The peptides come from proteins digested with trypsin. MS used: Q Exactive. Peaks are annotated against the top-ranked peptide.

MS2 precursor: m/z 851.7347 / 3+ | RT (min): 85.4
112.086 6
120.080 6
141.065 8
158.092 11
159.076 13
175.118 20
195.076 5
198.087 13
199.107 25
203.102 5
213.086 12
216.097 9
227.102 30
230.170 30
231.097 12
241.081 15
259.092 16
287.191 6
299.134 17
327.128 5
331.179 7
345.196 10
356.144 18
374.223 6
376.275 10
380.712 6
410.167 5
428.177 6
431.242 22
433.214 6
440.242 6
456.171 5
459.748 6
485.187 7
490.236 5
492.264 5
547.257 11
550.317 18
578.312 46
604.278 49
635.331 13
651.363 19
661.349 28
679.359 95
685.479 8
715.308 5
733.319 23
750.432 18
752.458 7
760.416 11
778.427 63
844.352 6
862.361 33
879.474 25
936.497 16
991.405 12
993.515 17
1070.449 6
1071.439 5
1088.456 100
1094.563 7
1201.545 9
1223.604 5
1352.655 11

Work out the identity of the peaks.
| m/z | ion |
|---|---|
| 112.086 | imm(R-NH3) |
| 120.080 | imm(F) |
| 141.065 | TG-H2O internal |
| 158.092 | y1-NH3 |
| 159.076 | TG internal |
| 175.118 | y1 |
| 198.087 | TGG-H2O internal |
| 199.107 | PE-CO internal |
| 203.102 | TE-CO internal |
| 213.086 | TE-H2O internal |
| 216.097 | TGG internal |
| 227.102 | PE internal |
| 230.170 | tag ion |
| 231.097 | TE internal |
| 241.081 | EE-H2O internal |
| 259.092 | EE internal |
| 287.191 | b1 |
| 356.144 | PEE internal |
| 374.223 | b2 |
| 431.242 | b3 |
| 433.214 | y5 |
| 485.187 | PEEE internal |
| 490.236 | y6 |
| 547.257 | y7 |
| 550.317 | a4 |
| 578.312 | b4 |
| 604.278 | y8 |
| 651.363 | a5 |
| 661.349 | b5-H2O |
| 679.359 | b5 |
| 715.308 | y9-H2O |
| 733.319 | y9 |
| 750.432 | a6 |
| 760.416 | b6-H2O |
| 778.427 | b6 |
| 844.352 | y10-H2O |
| 862.361 | y10 |
| 879.474 | b7 |
| 936.497 | b8 |
| 991.405 | y11 |
| 993.515 | b9 |
| 1070.449 | y12-H2O |
| 1071.439 | y12-NH3 |
| 1088.456 | y12 |
| 1094.563 | b10 |
| 1201.545 | y13 |
| 1223.604 | b11 |
| 1352.655 | b12 |

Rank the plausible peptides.
[TMT6plex]-GSGFTVTGGTEELPEEEGGGGSGGR
Probability: 99%

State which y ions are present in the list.
y1, y5, y6, y7, y8, y9, y10, y11, y12 and y13.

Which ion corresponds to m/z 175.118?
Ion y1 is the peak at m/z 175.118: the last residue (R), charge 1+.

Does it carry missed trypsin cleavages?
No missed cleavages.